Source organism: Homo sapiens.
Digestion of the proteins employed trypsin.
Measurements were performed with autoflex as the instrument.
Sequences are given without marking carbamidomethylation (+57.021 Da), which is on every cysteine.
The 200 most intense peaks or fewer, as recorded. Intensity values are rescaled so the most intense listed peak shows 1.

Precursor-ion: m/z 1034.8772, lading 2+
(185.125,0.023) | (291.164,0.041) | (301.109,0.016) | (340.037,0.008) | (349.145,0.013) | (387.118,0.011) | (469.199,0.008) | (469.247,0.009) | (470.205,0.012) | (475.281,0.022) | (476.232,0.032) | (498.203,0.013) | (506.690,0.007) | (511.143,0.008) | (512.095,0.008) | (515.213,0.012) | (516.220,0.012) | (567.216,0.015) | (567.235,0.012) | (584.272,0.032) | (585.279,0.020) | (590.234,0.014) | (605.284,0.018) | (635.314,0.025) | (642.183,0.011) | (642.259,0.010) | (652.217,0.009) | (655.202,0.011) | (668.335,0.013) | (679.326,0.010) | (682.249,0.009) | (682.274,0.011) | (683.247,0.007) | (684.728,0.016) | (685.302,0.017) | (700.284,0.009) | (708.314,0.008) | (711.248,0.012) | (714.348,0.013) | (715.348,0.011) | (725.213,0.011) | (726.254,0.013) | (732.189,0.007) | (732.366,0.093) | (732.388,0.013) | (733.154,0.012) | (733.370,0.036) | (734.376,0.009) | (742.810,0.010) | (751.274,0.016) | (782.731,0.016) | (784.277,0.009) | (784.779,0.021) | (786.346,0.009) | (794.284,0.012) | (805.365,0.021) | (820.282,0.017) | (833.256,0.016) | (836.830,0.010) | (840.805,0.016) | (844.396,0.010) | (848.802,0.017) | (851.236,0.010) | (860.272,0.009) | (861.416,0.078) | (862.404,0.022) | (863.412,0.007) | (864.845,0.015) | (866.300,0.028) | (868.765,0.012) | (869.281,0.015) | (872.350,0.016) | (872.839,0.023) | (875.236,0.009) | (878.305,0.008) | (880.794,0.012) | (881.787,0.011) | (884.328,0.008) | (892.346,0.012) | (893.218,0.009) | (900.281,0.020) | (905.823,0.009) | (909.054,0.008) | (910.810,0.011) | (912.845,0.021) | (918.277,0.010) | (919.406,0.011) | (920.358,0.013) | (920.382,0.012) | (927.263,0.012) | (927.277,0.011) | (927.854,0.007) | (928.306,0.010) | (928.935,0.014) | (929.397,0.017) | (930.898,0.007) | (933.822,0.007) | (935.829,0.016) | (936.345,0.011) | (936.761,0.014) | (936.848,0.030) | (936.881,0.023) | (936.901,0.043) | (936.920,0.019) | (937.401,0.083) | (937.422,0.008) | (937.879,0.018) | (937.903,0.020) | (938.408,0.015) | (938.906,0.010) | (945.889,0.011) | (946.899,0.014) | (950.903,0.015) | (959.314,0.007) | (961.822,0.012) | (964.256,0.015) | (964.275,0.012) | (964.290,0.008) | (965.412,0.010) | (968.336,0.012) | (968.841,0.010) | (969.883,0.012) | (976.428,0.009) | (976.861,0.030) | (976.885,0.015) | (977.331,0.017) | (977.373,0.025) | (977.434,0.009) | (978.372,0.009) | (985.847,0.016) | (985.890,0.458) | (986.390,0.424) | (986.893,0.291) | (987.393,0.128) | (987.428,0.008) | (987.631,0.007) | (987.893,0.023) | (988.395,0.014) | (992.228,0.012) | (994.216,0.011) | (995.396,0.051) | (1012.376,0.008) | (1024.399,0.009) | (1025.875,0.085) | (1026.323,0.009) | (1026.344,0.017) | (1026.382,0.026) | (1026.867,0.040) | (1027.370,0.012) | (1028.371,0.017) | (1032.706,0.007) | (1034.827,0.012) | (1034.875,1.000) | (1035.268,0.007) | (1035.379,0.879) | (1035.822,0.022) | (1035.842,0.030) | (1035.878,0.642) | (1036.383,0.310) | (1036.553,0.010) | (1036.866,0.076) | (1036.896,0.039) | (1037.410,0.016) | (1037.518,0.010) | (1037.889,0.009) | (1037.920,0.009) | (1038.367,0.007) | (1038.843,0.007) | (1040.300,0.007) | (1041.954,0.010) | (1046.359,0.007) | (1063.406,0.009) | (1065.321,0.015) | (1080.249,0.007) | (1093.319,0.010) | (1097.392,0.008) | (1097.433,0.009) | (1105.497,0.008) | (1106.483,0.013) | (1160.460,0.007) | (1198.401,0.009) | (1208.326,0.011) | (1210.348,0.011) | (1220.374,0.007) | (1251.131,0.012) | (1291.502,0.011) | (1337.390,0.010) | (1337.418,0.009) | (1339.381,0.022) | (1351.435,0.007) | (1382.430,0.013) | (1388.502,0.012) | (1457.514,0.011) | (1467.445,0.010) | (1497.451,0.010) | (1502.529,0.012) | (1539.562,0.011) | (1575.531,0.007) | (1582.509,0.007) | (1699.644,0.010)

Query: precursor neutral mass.
By the relation M = (m/z − 1.00728) × 2, M is 2067.740 Da.

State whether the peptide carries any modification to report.
Yes. Reportable: phosphorylation on S3 and phosphorylation on S6.

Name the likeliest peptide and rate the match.
KRS[Phospho]DDS[Phospho]DEDEPCAISGK, 99%

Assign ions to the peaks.
y(3)+ (291.164); b(4)-H3PO4+ (469.247); y(5)+ (475.281); b(5)-H3PO4+ (584.272); b(5)-H3PO4+ 13C (585.279); y(6)+ (635.314); b(5)+ (682.249); b(5)+ 13C (683.247); y(7)+ (732.366); y(7)+ 13C (733.370); y(7)+ 13C2 (734.376); b(6)-H3PO4+ (751.274); b(13)++ (833.256); b(14)-H3PO4++ (840.805); y(8)+ (861.416); b(7)-H3PO4+ (866.300); b(14)-H2O++ (880.794); b(15)-H3PO4++ (884.328); b(16)++ (961.822); b(7)+ (964.275); y(9)+ (976.428); p-H3PO4++ (985.890); p-H3PO4++ 13C (986.390); p-H3PO4++ 13C2 (986.893); p-H3PO4++ 13C3 (987.393); p-H2O++ (1025.875); p-H2O++ 13C (1026.382); p++ (1034.875); p++ 13C (1035.379); p++ 13C2 (1035.878); p++ 13C3 (1036.383); a(8)+ (1065.321); b(8)+ (1093.319); b(10)+ (1337.390); y(13)+ (1502.529)